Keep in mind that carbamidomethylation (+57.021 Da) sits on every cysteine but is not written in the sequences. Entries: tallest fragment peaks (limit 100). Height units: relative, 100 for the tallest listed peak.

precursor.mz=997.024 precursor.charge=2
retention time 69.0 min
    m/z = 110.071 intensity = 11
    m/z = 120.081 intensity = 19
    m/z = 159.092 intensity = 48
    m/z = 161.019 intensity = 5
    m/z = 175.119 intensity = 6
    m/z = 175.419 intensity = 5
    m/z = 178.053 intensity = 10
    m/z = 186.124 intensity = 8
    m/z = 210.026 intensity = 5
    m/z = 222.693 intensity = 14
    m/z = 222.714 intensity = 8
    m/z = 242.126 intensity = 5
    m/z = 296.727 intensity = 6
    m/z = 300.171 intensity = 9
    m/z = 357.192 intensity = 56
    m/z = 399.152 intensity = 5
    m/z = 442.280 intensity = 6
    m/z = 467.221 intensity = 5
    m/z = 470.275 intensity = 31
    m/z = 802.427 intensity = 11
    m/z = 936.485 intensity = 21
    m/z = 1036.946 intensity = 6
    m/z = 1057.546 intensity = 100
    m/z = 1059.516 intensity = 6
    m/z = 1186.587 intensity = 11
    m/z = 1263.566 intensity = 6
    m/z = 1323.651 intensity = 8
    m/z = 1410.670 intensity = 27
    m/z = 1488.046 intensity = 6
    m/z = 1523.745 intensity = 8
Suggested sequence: AVWLISHEPGTPLCGTVR
Probability: 0.90
Mods: only the fixed ones
Molecular formula: C89H141N25O25S
Monoisotopic mass: 1992.0251 Da
Cleavages seen: 8 of 17
Organism: Homo sapiens
Order taken from the database: A1-W3, P9-T11, P12-V17
Marked peaks:
- y1, 175.119
- y7, 802.427
- y10, 1057.546
- y11, 1186.587
- y12, 1323.651
- y13, 1410.670
- y14, 1523.745
- b3, 357.192
- b4, 470.275
- b8, 936.485
- a4, 442.280
- internal WL, 300.171
- Imm-H, 110.071
- Imm-W, 159.092

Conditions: The sample was sourced from Homo sapiens. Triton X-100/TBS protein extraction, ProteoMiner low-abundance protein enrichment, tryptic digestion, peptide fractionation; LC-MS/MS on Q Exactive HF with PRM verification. Conditions of this sample: material: colon tissue; method: LC-MS/MS, Q Exactive HF. Proteins were cut into peptides with trypsin. Frag. method: HCD.